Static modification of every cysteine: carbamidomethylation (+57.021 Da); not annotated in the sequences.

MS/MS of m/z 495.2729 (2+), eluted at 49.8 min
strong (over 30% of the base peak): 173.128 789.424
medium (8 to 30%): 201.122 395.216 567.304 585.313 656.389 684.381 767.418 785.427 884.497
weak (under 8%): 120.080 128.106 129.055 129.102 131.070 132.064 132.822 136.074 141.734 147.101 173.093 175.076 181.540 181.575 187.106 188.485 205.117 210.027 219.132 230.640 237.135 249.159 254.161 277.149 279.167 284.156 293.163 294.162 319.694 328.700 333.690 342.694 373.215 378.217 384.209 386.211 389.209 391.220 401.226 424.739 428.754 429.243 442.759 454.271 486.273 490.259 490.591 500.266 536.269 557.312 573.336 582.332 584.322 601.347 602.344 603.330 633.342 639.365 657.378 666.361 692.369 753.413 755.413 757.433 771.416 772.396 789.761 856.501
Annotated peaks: 120.080 is Imm-F, 173.128 is a2+, 187.106 is y2-H2O+, 201.122 is b2+, 205.117 is y2+, 219.132 is b4-NH3++, 254.161 is int PR, 384.209 is b7-H2O++, 386.211 is y7-H2O++, 395.216 is y7++, 401.226 is int PRF, 442.759 is b8++, 454.271 is b4+, 486.273 is prec-H2O++, 536.269 is y5+, 584.322 is b5-NH3+, 585.313 is int PRFPS, 601.347 is b5+, 684.381 is int PRFPSV, 692.369 is y6+, 757.433 is a7+, 767.418 is b7-H2O+, 771.416 is y7-H2O+, 772.396 is y7-NH3+, 785.427 is b7+, 789.424 is y7+, 856.501 is a8+, 884.497 is b8+
Top hit: SLPRFPSVS
Confidence: confident
Alternatives: none
Formula: C45H72N12O13; Calculated monoisotopic mass: 988.5342 Da; Mass error: -3.0 ppm; Intensity explained: 73%; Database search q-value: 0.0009; Source protein: Proline-rich protein 4 (PRR4, Q16378)

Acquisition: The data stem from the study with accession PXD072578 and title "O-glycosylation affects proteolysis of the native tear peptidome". The sample analysed here came from Homo sapiens. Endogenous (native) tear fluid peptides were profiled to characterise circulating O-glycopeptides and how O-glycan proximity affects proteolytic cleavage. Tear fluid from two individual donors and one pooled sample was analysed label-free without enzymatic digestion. Sample conditions: material: tear fluid; extract: endogenous peptides (10 kDa filtrate). Was there a digestion step? No, the peptides were measured without protease treatment. The peptide ions were fragmented by HCD; the mass spectrometer was Orbitrap Eclipse.